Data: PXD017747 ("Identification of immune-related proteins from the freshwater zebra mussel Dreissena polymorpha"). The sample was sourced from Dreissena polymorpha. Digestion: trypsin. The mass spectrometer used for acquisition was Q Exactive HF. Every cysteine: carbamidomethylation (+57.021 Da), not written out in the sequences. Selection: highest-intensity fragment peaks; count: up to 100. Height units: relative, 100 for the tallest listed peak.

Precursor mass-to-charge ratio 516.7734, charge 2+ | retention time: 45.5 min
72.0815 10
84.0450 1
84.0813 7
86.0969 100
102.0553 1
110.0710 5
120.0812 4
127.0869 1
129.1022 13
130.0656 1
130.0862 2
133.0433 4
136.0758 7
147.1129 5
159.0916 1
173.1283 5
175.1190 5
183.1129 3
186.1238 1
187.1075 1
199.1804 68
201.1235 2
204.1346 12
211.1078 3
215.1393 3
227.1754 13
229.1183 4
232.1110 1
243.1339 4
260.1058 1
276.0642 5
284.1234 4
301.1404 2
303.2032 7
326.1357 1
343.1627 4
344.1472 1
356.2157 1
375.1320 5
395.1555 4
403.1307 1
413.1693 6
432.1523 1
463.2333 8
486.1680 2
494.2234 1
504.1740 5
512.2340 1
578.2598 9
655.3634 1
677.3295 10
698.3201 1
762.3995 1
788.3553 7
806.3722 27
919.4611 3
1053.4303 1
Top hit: LIEVDCVGK (high)
Modifications: only the fixed ones | Explained intensity: 85% | Bonds covered: 8 of 8 | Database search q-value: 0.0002 | Taxon: Dreissena polymorpha | Order taken from the database: none
Assigned peaks:
147.1129  y1
204.1346  y2
303.2032  y3
463.2333  y4
578.2598  y5
677.3295  y6
806.3722  y7
919.4611  y8
227.1754  b2
356.2157  b3
129.1022  y1-H2O
130.0862  y1-NH3
186.1238  y2-H2O
187.1075  y2-NH3
788.3553  y7-H2O
199.1804  a2
201.1235  EV-CO internal
211.1078  EV-H2O internal
215.1393  IE-CO internal
229.1183  EV internal
232.1110  CV-CO internal
243.1339  IE internal
260.1058  CV internal
276.0642  DC internal
326.1357  EVD-H2O internal
344.1472  EVD internal
375.1320  VDC internal
432.1523  DCVG internal
504.1740  EVDC internal
72.0815  immonium V
84.0450  immonium E-H2O
84.0813  immonium K-NH3
86.0969  immonium L/I
102.0553  immonium E
133.0433  immonium C(cam)